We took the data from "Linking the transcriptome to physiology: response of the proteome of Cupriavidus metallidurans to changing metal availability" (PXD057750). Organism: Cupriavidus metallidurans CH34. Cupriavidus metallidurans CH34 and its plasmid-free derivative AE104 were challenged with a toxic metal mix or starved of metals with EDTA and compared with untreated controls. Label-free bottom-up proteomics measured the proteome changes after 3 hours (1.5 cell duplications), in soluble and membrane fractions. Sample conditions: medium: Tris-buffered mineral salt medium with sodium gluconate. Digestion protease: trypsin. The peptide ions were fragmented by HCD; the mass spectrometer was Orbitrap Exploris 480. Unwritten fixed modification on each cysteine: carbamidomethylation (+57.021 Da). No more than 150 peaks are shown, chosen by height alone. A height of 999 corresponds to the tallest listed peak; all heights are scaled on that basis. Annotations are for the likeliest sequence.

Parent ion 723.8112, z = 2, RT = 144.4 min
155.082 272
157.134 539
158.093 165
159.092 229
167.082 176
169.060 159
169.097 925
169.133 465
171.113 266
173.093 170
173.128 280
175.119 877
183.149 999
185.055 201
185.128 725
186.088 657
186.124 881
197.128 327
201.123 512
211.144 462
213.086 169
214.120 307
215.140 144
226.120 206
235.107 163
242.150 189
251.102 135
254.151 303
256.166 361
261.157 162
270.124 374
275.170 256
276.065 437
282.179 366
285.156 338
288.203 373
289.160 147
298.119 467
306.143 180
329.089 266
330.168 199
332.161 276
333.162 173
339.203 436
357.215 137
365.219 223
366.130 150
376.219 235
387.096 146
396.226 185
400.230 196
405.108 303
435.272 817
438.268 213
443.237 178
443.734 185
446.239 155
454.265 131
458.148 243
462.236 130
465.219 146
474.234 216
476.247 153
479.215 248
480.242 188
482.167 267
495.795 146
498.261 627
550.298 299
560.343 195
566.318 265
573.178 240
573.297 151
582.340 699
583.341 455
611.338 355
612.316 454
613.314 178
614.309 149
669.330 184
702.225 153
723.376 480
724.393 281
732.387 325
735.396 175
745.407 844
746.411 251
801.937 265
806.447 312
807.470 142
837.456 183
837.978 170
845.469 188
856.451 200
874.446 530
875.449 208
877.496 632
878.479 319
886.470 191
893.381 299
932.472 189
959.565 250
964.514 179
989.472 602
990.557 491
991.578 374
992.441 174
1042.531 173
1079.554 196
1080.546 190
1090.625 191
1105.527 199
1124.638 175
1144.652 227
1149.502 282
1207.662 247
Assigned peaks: 175.119: y1 +R, 288.203: y2 +L, 435.272: y3 +F, 582.340: y4 +F, 745.407: y5 +Y, 874.446: y6 +E, 989.472: y7 +D, 1149.502: y8 +C, 298.119: b2 +(-17.03)-QW, 458.148: b3 +C, 573.178: b4 +D, 702.225: b5 +E, 158.093: y1-NH3, 270.124: a2, 387.096: internal-CDE-H2O, 405.108: internal-CDE, 159.092: immonium W, 583.341: y4 13C, 746.411: y5 13C, 875.449: y6 13C
Proposed sequence: (-17.03)-QWCDEYFFLR
Match probability: 0.99
PTMs: cyclisation to pyroglutamate on the N-terminus
Elemental formula: C69H87N15O18S
Monoisotopic mass: 1445.6074 Da
Mass error: +0.3 ppm
Intensity explained: 23%
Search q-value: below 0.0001
Taxon: Cupriavidus metallidurans
Precursor neutral mass: 1445.608 Da